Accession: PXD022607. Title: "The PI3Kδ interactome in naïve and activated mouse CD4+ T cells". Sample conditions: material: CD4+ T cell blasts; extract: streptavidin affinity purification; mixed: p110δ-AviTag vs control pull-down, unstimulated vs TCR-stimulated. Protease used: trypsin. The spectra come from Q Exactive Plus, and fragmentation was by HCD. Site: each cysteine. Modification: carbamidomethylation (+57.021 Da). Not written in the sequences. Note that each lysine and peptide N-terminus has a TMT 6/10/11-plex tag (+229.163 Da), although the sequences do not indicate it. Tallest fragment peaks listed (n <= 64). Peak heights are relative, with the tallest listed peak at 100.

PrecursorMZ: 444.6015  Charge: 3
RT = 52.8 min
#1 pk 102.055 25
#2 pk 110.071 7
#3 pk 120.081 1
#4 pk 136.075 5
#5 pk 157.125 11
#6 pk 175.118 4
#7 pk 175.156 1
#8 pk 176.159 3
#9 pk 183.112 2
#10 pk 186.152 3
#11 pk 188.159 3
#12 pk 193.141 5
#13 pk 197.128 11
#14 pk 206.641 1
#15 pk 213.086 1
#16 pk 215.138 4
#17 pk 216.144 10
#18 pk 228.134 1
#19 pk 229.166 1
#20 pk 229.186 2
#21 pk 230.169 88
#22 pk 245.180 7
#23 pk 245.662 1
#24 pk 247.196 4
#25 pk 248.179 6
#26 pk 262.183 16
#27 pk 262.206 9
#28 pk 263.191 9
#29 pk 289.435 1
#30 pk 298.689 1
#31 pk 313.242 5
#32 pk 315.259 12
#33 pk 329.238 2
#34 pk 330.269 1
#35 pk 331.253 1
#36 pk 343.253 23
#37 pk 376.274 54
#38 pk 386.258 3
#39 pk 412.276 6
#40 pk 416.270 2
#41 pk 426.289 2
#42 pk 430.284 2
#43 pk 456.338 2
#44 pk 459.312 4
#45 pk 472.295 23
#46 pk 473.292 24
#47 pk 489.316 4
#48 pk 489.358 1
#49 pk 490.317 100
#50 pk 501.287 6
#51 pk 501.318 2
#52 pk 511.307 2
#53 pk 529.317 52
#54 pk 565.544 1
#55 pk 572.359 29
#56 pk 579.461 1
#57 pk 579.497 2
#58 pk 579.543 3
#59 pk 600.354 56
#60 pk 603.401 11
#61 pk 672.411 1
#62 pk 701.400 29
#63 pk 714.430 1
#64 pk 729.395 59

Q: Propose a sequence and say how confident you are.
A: LEGAEINK (confident)

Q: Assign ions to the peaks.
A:
376.274,y(1) +K
490.317,y(2) +N
245.662,y(2)++
603.401,y(3) +I
343.253,b(1) +L
472.295,b(2) +E
529.317,b(3) +G
600.354,b(4) +A
729.395,b(5) +E
473.292,y(2)-NH3
714.430,y(4)-H2O
511.307,b(3)-H2O
315.259,a(1)
501.318,a(3)
572.359,a(4)
701.400,a(5)
228.134,int IN
102.055,Imm-E
230.169,intact tag